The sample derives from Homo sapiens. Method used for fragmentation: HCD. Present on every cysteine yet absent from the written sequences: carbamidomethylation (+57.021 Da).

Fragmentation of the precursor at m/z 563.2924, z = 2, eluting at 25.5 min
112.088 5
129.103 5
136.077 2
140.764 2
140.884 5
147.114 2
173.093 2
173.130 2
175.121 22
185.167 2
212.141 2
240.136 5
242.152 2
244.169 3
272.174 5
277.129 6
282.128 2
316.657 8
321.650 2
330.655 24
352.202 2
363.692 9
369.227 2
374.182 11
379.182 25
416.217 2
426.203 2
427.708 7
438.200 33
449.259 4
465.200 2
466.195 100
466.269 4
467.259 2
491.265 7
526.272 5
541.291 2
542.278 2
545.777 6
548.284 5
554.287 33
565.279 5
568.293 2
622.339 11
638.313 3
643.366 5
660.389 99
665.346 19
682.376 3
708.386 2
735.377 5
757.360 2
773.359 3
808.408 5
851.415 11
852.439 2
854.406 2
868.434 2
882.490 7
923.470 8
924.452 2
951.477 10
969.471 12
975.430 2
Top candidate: [Carbamyl]-MPPPPPPPPR
Est. probability: 80%
Observed mass: 1124.570 Da
Identified fragments: 112.088 [imm(R-NH3)] | 175.121 [y(1)] | 272.174 [y(2)] | 352.202 [y(3)-NH3] | 369.227 [y(3)] | 449.259 [y(4)-NH3] | 554.287 [p-H2O++] | 643.366 [y(6)-NH3] | 660.389 [y(6)] | 757.360 [b(7)] | 951.477 [b(9)]